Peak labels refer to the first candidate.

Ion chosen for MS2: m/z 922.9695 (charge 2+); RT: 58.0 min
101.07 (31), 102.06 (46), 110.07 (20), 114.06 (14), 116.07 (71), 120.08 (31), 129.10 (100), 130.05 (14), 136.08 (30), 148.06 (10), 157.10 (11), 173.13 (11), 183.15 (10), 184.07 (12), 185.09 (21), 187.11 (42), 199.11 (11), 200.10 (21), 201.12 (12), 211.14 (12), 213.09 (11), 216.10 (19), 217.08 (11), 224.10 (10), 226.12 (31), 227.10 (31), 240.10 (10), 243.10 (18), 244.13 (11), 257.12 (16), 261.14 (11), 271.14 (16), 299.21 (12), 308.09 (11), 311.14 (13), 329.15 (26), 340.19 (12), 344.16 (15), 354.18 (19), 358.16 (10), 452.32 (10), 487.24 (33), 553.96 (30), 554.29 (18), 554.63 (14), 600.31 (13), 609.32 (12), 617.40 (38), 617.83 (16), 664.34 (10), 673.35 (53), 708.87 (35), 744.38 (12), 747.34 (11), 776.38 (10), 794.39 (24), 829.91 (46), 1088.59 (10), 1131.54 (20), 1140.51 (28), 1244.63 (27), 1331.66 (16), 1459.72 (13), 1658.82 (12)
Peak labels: y1 = 116.07; y2 = 187.11; b1 = 114.06; b2 = 243.10; b11 = 1131.54; b12 = 1244.63; b13 = 1331.66; b14 = 1459.72; b15^2 = 794.39; b16 = 1658.82; b16^2 = 829.91; y15-H2O^2 = 744.38; int. QAA = 271.14; int. PSGS = 329.15; int. SQQ = 344.16; immonium Q = 101.07; immonium E = 102.06; immonium H = 110.07
Likeliest peptide: (+42.01)-AEPSGSPVHVQLSQQAAP
Posterior probability: 99%
Runners-up: n/a
Modifications: acetylation on the N-terminus
Calculated monoisotopic mass: 1843.9064 Da
Mass error: +9.8 ppm
Explained intensity: 35%
Cleavages seen: 9 of 17
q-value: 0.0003
Protein match: STE20/SPS1-related proline-alanine-rich protein kinase (Stk39, Q9Z1W9)
Taxon: Mus musculus
Measured neutral mass: 1843.924 Da
Order taken from the database: P3-Q11

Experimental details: The sample is from Mus musculus. Experimental condition: material: brain; strain: C57BL/KS; genotype: Lepr db/+; health: lean control; time: age 15 weeks. The spectra come from peptides that were not subjected to protease digestion. The method of fragmentation was HCD.